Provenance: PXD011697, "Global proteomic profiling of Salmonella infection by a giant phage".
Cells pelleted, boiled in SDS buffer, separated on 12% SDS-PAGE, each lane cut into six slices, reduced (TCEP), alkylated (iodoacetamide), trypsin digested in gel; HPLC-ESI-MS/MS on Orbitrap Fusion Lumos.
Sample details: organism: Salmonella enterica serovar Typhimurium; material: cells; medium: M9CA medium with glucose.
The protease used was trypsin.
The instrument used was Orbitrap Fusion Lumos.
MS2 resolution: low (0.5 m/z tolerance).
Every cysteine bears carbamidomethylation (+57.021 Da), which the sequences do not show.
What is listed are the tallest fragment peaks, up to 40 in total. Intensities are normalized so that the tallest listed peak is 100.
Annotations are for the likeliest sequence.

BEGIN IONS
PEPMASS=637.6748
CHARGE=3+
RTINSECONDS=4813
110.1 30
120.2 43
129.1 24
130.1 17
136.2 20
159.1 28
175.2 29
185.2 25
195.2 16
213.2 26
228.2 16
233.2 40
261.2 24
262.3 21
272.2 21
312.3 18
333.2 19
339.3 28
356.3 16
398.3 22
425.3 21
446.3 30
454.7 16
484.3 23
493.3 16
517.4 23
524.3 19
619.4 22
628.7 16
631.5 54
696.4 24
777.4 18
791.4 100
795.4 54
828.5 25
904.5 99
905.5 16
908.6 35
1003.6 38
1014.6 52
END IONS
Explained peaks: 175.2: y1 | 333.2: y3 | 446.3: y4 | 517.4: y5 | 631.5: y6 | 791.4: y7 | 904.5: y8 | 1003.6: y9 | 129.1: b2++ | 356.3: b3 | 484.3: b4 | 696.4: b6 | 795.4: b7 | 398.3: b7++ | 908.6: b8 | 454.7: b8++ | 493.3: y9-H2O++ | 339.3: b3-NH3 | 777.4: b7-H2O | 905.5: y8 isotope
Putative peptide: QQVQPDVLVICNALASR (very high)
Modifications: only the fixed ones
Theoretical neutral mass: 1910.0044 Da
Share of listed intensity explained: 58%
Bonds covered: 13 of 16
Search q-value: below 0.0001
Precursor neutral mass: 1910.003 Da